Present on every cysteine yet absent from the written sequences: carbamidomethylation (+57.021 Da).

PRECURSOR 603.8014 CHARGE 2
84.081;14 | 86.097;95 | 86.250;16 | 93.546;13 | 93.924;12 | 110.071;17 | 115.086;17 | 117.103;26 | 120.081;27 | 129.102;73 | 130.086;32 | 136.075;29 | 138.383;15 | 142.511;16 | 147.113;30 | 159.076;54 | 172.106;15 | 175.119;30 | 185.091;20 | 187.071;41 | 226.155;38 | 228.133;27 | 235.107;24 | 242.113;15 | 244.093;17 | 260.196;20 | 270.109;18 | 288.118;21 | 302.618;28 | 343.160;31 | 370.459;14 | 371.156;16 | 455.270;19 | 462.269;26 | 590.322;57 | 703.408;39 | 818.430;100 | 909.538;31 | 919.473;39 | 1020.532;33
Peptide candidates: {"DATTDIQSSLR": "99%"}
Theoretical neutral mass: 1205.5888 Da
Intensity explained: 47%
Bonds covered: 7 of 10
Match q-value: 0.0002
Organism: Aspergillus brasiliensis
Measured neutral mass: 1205.588 Da
Order not shown by the fragments: D1-A2, S8-L10
Peak identities: imm(L/I) at 86.097, a2 at 159.076, y1 at 175.119, b2 at 187.071, b3-H2O at 270.109, b3 at 288.118, b4-H2O at 371.156, y4 at 462.269, y5 at 590.322, y6 at 703.408, y7 at 818.430, y8 at 919.473, y9 at 1020.532

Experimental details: Source organism: Aspergillus brasiliensis CBS 101740. Sample details: strain: CBS 101740; material: conidia; treatment: pulsed light; dose: 1.24 J/cm2. The proteins had been digested by trypsin. Mass spectrometer: Q Exactive HF.